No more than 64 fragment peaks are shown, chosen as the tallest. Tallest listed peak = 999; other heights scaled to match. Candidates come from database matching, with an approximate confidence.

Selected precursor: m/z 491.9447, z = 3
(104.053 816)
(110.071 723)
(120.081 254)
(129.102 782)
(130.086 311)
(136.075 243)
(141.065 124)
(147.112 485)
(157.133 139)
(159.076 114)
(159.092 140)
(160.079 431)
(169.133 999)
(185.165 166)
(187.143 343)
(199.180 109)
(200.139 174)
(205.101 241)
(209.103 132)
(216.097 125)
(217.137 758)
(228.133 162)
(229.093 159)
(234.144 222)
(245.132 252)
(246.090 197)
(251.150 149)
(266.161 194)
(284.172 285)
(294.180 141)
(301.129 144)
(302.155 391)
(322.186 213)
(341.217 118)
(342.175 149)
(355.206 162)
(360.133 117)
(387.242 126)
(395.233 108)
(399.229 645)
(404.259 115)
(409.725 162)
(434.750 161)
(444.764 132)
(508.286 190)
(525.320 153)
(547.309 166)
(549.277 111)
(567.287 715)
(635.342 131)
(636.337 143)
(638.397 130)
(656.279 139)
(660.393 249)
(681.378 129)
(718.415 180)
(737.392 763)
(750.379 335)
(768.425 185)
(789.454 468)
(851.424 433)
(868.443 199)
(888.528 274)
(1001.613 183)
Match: MNNILVATNVTKR
Confidence in the match: 99%
Mods: none
Elemental formula: C62H112N20O19S
Monoisotopic mass: 1472.8133 Da
Share of listed intensity explained: 15%
Cleavages seen: 7 of 12
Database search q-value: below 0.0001
Precursor neutral mass: 1472.812 Da
Explained peaks: 104.05 immonium M, 789.45 y7, 888.53 y8, 246.09 b2, 1001.61 y9, 718.42 y6, 444.76 y8^2, 360.13 b3, 404.26 y3, 395.23 y7^2

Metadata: The sample material stems from Maribacter sp. MAR_2009_72. Conditions of this sample: strain: MAR_2009_72 (DSM 29384); material: cells; medium: HaHa_100V with 0.3 g/L casamino acids; treatment: galactose; dose: 2 g/L; time: harvest at OD600 0.25. Peptides were produced with trypsin as the protease. Fragmentation by HCD; spectra measured on Q Exactive HF.